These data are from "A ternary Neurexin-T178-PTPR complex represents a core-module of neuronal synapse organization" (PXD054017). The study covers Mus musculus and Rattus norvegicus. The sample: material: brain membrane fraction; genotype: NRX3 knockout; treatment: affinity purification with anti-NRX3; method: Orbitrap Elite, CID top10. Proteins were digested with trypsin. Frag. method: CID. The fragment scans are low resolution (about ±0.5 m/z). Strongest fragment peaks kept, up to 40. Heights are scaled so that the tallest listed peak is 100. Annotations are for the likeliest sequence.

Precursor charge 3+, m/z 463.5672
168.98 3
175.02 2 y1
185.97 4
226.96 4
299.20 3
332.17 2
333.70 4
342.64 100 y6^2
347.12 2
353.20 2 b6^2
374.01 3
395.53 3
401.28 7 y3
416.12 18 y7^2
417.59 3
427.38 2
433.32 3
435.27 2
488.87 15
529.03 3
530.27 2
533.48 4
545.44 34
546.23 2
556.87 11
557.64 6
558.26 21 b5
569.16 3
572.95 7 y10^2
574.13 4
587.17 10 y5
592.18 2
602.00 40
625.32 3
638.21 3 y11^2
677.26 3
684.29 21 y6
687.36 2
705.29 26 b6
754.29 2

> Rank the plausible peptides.
LMEALFPEGPER
How sure: very strong

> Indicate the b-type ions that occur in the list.
b5 and b6.

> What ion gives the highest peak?
It is y6^2 at m/z 342.64: the last 6 residues (PEGPER), charge 2+.

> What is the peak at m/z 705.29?
mz=705.29; ion=b6; description=the first 6 residues (LMEALF), charge 1+